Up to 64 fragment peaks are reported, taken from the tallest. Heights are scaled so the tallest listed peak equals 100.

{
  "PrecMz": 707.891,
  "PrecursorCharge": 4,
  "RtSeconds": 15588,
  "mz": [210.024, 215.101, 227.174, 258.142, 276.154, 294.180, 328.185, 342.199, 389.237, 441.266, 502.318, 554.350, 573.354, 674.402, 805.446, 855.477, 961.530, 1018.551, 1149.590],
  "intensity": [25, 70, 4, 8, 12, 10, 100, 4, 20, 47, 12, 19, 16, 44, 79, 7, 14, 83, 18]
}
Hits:
* DVLLLDVSPLTLGIETMGGVMTALIEK: high, 99%
Modified residues: none
Theoretical neutral mass: 2827.5327 Da
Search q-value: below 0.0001
Organism: Pseudomonas putida
Order taken from the database: D1-V2, D6-S8, P9-T16, G19-V20, E26-K27
Peaks accounted for: y2 = 276.154, y3 = 389.237, y4 = 502.318, y5 = 573.354, y6 = 674.402, y7 = 805.446, y9 = 961.530, y10 = 1018.551, y11 = 1149.590, b2 = 215.101, b3 = 328.185, b4 = 441.266, b5 = 554.350, b8 = 855.477, y2-H2O = 258.142, int. LL = 227.174, int. LLD = 342.199

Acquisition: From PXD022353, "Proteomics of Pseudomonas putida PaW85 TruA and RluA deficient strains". The origin of the sample is Pseudomonas putida KT2440. Conditions of this sample: strain: PaW85 (KT2440 isogenic); material: whole cells; genotype: rluA deletion; medium: M9 glucose + casamino acids; time: mid-log phase. The proteins were cleaved with trypsin. Instrument = LTQ Orbitrap XL.